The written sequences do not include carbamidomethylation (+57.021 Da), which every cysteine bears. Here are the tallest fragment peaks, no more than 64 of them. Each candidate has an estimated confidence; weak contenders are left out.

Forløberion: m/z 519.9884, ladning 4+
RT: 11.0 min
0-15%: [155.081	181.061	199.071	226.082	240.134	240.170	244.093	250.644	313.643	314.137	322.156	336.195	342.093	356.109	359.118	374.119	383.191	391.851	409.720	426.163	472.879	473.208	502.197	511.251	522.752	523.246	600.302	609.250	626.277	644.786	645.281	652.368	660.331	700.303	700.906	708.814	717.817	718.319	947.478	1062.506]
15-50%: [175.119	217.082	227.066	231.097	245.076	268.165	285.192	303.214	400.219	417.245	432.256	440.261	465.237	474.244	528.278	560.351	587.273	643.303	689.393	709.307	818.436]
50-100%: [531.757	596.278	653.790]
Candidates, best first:
1. [Carbamyl]-LKDQDQDEDEEEKEKR (confidence 0.99)
Monoisotopic mass: 2075.9243 Da; Cleavages seen: 14 of 15; Protein's organism: Homo sapiens; Measured neutral mass: 2075.924 Da; Order not fixed by the main ion series: L1-K2
Fragment ions: 175.119 y1, 217.082 int(DE-CO), 227.066 int(DE-H2O), 244.093 int(DQ), 245.076 int(DE), 268.165 b2-NH3, 285.192 b2, 303.214 y2, 313.643 b5-NH3++, 322.156 b5++, 336.195 y5-H2O++, 356.109 int(EDE-H2O), 359.118 int(DQD), 374.119 int(EDE), 383.191 b3-NH3, 400.219 b3, 409.720 y6++, 432.256 y3, 465.237 y7-H2O++, 474.244 y7++, 511.251 b4-NH3, 522.752 y8-H2O++, 523.246 y8-NH3++, 528.278 b4, 531.757 y8++, 560.351 y4, 587.273 y9-H2O++, 596.278 y9++, 626.277 b5-NH3, 643.303 b5, 644.786 y10-H2O++, 645.281 y10-NH3++, 653.790 y10++, 689.393 y5, 708.814 y11-H2O++, 709.307 y11-NH3++, 717.817 y11++, 718.319 y11++ M+1, 818.436 y6, 947.478 y7, 1062.506 y8

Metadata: The sample material stems from Homo sapiens. The sample: strain: LoVo. Enzyme: trypsin. Ion dissociation was performed by HCD.